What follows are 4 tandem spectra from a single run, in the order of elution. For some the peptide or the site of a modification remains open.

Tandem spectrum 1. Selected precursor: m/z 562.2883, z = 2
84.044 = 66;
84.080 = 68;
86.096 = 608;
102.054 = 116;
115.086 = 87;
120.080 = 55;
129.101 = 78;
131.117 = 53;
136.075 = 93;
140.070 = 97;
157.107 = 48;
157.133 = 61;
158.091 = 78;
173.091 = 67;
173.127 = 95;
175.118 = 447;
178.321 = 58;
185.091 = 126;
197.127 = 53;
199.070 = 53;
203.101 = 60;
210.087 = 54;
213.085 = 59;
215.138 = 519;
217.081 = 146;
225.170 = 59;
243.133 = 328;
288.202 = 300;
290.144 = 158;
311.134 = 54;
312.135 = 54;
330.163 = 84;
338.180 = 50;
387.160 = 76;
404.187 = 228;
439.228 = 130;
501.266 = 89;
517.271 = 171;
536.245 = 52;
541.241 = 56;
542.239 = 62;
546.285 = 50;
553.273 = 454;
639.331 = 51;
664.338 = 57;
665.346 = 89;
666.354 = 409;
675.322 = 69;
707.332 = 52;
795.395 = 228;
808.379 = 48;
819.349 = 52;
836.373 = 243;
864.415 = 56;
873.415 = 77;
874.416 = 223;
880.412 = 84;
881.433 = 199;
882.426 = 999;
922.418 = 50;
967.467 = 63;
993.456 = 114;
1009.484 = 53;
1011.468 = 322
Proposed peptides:
#1 TTKEGFGDLR (confidence 99%)
Assigned peaks:
imm(E-H2O) 84.044
imm(K-NH3) 84.080
imm(L/I) 86.096
imm(E) 102.054
imm(F) 120.080
y1-H2O 157.107
y1-NH3 158.091
y1 175.118
b2-H2O 185.091
b2 203.101
y2 288.202
a8 808.379
b8-NH3 819.349
b8 836.373

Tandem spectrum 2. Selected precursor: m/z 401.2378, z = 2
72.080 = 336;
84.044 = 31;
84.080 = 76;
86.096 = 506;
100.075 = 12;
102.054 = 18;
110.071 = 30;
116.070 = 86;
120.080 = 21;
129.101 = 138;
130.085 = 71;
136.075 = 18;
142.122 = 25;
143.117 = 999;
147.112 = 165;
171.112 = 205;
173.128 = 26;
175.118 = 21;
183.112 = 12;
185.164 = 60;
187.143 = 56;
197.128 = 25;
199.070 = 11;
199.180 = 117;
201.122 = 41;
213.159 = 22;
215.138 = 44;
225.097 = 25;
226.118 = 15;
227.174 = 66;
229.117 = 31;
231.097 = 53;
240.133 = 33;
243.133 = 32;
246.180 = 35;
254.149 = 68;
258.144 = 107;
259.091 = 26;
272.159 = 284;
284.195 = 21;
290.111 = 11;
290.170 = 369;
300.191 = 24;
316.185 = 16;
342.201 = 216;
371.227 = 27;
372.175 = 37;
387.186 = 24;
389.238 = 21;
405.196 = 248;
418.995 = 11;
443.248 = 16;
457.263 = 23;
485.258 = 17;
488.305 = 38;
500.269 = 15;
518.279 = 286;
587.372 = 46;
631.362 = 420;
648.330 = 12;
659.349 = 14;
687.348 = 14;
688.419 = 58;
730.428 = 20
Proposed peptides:
#1 GIIEELK (confidence 15%)
#2 GILEELK (confidence 15%)
#3 anything else (confidence 70%)
These differ only by I and L, which have the same mass.
Assigned peaks, taking the likeliest candidate:
imm(E-H2O) 84.044
imm(K-NH3) 84.080
imm(L/I) 86.096
imm(E) 102.054
y1-H2O 129.101
y1-NH3 130.085
a2 143.117
y1 147.112
b2 171.112
II-CO internal 199.180
IE-CO internal 215.138
II internal 227.174
EE-CO internal 231.097
IE internal 243.133
EE internal 259.091
b3 284.195
y5²⁺ 316.185
y3-H2O 371.227
IEE internal 372.175
y3 389.238
IIEE internal 485.258
y4-H2O 500.269
y4 518.279
y5 631.362

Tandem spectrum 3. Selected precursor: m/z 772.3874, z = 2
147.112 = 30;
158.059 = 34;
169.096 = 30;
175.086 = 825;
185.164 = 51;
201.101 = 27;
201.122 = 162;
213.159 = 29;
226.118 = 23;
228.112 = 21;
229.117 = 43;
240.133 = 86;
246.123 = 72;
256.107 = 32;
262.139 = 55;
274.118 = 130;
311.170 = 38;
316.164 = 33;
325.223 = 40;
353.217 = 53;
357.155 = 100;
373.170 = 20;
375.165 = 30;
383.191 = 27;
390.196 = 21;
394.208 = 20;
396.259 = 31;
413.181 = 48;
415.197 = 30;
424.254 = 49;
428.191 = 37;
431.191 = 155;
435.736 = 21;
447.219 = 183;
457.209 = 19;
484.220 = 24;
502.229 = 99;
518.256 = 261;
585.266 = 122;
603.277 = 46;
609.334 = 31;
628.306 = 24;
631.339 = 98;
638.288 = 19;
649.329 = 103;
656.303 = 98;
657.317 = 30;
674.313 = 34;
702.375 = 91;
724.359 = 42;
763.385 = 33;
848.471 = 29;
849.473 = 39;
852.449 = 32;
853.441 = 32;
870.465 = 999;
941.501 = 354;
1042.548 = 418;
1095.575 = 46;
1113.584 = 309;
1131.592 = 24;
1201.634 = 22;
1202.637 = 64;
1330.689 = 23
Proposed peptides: none found

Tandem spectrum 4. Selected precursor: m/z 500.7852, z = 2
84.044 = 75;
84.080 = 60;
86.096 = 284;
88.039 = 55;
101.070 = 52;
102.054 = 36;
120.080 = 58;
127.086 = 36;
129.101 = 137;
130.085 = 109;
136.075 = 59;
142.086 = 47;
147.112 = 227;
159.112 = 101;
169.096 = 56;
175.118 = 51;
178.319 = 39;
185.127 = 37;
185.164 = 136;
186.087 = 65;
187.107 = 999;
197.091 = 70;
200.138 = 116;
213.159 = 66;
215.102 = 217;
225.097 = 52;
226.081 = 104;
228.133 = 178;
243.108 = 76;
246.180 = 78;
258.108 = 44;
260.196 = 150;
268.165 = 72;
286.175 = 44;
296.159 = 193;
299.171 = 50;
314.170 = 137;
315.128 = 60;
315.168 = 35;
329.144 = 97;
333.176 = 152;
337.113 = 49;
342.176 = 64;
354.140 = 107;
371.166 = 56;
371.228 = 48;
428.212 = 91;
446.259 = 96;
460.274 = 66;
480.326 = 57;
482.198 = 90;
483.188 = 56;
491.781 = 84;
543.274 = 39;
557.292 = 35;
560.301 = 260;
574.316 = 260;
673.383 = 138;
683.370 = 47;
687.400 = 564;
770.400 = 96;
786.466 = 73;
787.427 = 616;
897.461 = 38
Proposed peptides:
#1 SVALSPTPTK (confidence 45%)
#2 anything else (confidence 55%)
Assigned peaks:
imm(K-NH3) 84.080
imm(L/I) 86.096
y1-H2O 129.101
y1-NH3 130.085
y1 147.112
a2 159.112
b2-H2O 169.096
b2 187.107
PTP internal 296.159
b4 371.228
y4 446.259
p-H2O²⁺ 491.781
Probably mixed in: DVNINIGEK [z=2] - b2 215.102, b3 329.144, y3 333.176, y5 560.301, y6 673.383, y7 787.427

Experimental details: The enzyme used for digestion was trypsin. Instrument used: Orbitrap Fusion Lumos.